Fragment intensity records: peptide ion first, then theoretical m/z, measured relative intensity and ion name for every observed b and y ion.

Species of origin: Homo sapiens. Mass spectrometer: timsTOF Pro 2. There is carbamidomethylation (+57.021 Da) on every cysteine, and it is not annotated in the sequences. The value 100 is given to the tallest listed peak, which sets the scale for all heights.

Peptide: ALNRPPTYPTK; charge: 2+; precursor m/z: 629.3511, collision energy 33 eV
345.213  100 y_3
455.272  22 b_4
508.277  24 y_4
750.426  42 b_7
803.430  39 y_7
913.489  20 b_8
1111.589  22 b_10

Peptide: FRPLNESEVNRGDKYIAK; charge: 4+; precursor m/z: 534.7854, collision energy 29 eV
304.177  54 b_2
314.682  15 b_5++
514.314  85 b_4
532.796  100 y_9++
582.330  90 y_10++
628.357  63 b_5
646.852  58 y_11++
690.367  91 y_12++
794.441  36 y_7

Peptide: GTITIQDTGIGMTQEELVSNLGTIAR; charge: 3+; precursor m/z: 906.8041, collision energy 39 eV
359.240  33 y_3
373.208  52 b_4
416.238  79 y_8++
460.288  25 y_4
465.772  72 y_9++
486.292  32 b_5
517.309  54 y_5
614.351  52 b_6
630.393  26 y_6
715.386  33 y_13++
729.378  24 b_7
744.436  73 y_7
830.425  34 b_8
831.468  65 y_8
930.537  80 y_9
995.517  32 y_19++
1000.531  29 b_10
1043.621  26 y_10
1117.060  37 y_21++
1172.663  28 y_11
1173.602  100 y_22++
1301.706  38 y_12
1417.699  15 b_14
1661.853  23 y_15
1675.784  25 b_16

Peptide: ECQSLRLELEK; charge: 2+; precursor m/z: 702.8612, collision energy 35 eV
290.081  39 b_2
389.239  98 y_3
418.139  57 b_3
518.282  100 y_4
631.366  76 y_5
774.356  34 b_6
787.467  79 y_6
887.440  19 b_7
900.551  33 y_7
987.583  18 y_8
1016.483  34 b_8
1115.642  79 y_9
1129.567  30 b_9
1258.610  39 b_10

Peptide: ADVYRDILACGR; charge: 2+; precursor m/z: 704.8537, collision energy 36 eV
286.140  63 b_3
392.171  10 y_3
463.208  24 y_4
576.292  27 y_5
605.304  63 b_5
689.376  29 y_6
720.331  100 b_6
804.403  48 y_7
833.415  35 b_7
946.499  32 b_8
1017.536  12 b_9
1177.567  10 b_10

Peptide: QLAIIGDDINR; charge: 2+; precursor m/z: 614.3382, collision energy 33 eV
313.187  31 b_3
402.246  56 y_3
517.273  62 y_4
632.300  41 y_5
689.321  39 y_6
802.405  100 y_7
915.489  41 y_8
986.527  37 y_9

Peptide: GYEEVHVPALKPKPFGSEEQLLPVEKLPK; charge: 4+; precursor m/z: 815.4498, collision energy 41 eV
350.135  17 b_3
405.758  90 y_7++
462.300  63 y_8++
485.345  62 y_4
582.871  98 y_10++
713.456  73 y_6
715.305  35 b_6
773.425  35 b_14++
810.508  100 y_7
814.373  72 b_7
923.592  67 y_8
1036.677  78 y_9
1095.547  100 b_10
1112.058  35 b_20++
1387.724  45 b_25++

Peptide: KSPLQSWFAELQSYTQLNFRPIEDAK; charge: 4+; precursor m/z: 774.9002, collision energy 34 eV
426.271  49 b_4
462.219  30 y_4
487.758  18 b_8++
488.267  30 y_8++
545.288  13 y_9++
554.330  12 b_5
575.304  7 y_5
587.798  50 b_10++
601.830  6 y_10++
641.362  21 b_6
644.340  43 b_11++
665.859  25 y_11++
672.356  26 y_6
708.370  22 b_12++
716.383  21 y_12++
751.886  17 b_13++
797.915  12 y_13++
827.441  6 b_7
828.457  19 y_7
833.417  13 b_14++
841.431  100 y_14++
905.460  31 y_15++
962.002  12 y_16++
974.509  29 b_8
975.526  31 y_8
1026.523  29 y_17++
1045.547  24 b_9
1062.042  15 y_18++
1135.576  28 y_19++
1174.589  28 b_10
1202.653  23 y_10
1287.673  8 b_11
1415.732  19 b_12
1431.759  6 y_12
1665.827  6 b_14

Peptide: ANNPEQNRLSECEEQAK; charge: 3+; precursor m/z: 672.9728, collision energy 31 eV
300.130  25 b_3
346.208  34 y_3
462.718  63 b_8++
475.251  37 y_4
526.226  10 b_5
604.294  29 y_5
625.296  26 y_10++
627.297  81 b_11++
682.317  100 y_11++
746.346  43 y_12++
764.324  46 y_6
810.868  44 y_13++
859.394  81 y_14++
893.367  28 y_7
916.416  68 y_15++
973.437  55 y_16++
980.399  41 y_8

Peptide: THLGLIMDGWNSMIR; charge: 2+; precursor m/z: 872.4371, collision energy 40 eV
239.114  83 b_2
352.198  51 b_3
409.219  15 b_4
419.243  36 y_3
522.303  100 b_5
620.318  45 y_5
635.388  12 b_6
863.419  98 y_7
881.455  25 b_8
978.446  30 y_8
1109.487  45 y_9
1222.571  12 y_10
1335.655  36 y_11
1392.676  15 y_12
1505.760  26 y_13

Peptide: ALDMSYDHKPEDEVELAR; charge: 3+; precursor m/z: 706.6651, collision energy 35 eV
300.155  31 b_3
431.196  30 b_4
488.283  52 y_4
529.262  27 y_9++
587.351  54 y_5
593.309  60 y_10++
644.287  37 b_11++
661.839  100 y_11++
681.291  15 b_6
716.394  64 y_6
719.352  28 y_12++
800.884  64 y_13++
831.421  12 y_7
844.400  100 y_14++
909.920  60 y_15++
933.377  12 b_8
960.463  44 y_8
967.433  27 y_16++
1023.975  27 y_17++
1057.516  99 y_9
1061.472  12 b_9
1600.760  48 y_13

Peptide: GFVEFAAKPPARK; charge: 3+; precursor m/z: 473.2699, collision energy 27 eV
284.682  69 y_5++
304.166  23 b_3
348.729  21 y_6++
384.248  93 y_7++
419.767  41 y_8++
471.304  46 y_4
493.301  100 y_9++
557.822  42 y_10++
568.357  97 y_5
607.356  77 y_11++
696.452  36 y_6
767.489  61 y_7
838.526  37 y_8

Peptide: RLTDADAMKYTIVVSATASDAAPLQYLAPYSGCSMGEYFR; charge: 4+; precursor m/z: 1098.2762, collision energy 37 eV
322.187  24 y_2
485.251  46 y_3
614.293  51 y_4
633.811  27 b_11++
671.315  48 y_5
672.331  11 b_6
690.353  43 b_12++
727.297  55 y_12++
739.887  11 b_13++
762.816  45 y_13++
789.421  42 b_14++
868.456  28 b_16++
889.387  22 y_7
954.498  13 b_18++
998.014  56 b_19++
1049.418  39 y_8
1055.528  15 b_20++
1069.987  24 y_18++
1091.046  100 b_21++
1105.506  28 y_19++
1106.439  55 y_9
1126.565  39 b_22++
1193.471  27 y_10
1231.633  33 b_24++
1242.054  45 y_22++
1295.663  26 b_25++
1356.535  13 y_11
1377.194  43 b_26++
1379.699  33 b_12
1433.736  55 b_27++
1453.588  46 y_12
1469.255  11 b_28++
1524.625  34 y_13
1637.709  15 y_14